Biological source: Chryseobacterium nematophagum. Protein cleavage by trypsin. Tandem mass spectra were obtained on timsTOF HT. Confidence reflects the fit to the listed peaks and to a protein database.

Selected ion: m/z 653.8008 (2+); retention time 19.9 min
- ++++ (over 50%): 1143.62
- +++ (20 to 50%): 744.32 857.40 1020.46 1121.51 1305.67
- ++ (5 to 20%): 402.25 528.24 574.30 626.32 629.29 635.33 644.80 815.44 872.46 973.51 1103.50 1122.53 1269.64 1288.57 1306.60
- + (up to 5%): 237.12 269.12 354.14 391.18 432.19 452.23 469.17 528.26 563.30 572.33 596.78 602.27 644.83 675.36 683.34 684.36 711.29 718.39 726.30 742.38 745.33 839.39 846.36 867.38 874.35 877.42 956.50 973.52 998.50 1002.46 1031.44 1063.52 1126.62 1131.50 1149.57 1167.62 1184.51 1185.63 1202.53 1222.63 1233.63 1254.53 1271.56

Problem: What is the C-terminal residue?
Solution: Lysine, written K.

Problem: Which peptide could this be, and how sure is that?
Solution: NATYLDTHDEK (0.99)

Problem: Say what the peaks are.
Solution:
  1121.51 y9
  857.40 y7
  1020.46 y8
  744.32 y6
  1306.60 parent
  629.29 y5
  528.24 y4
  1103.50 y9-H2O
  644.80 parent-H2O(2+)
  269.12 b3-H2O
  1031.44 b9
  596.78 y10(2+)
  432.19 b4-H2O
  839.39 y7-H2O
  391.18 y3
  469.17 internal DTHD
  354.14 internal DTH
  1002.46 y8-H2O

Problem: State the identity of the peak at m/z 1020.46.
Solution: The peak at m/z 1020.46 is assigned to y8, which represents the last 8 residues (YLDTHDEK), charge 1+.

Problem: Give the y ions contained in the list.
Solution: y3, y4, y5, y6, y7, y8, y9 and y10.

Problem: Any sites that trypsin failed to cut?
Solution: None were missed.

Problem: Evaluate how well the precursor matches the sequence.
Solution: Calculated m/z: 653.7991; error: +2.6 ppm.